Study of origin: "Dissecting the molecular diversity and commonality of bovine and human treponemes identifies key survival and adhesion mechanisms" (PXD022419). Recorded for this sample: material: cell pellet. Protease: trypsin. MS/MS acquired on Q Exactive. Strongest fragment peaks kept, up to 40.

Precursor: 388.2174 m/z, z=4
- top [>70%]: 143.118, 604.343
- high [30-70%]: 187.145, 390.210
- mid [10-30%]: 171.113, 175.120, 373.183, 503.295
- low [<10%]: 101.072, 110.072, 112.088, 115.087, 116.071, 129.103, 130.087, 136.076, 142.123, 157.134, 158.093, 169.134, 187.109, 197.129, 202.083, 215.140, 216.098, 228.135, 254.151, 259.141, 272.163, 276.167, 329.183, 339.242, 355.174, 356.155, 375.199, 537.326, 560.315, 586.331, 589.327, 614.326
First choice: VLSGGVDSNALHRPK
Conf.: tentative
Alternative assignments: none close
Explained peaks:
537.326	y4
129.103	y1-H2O
130.087	y1-NH3
110.072	imm(H)
112.088	imm(R-NH3)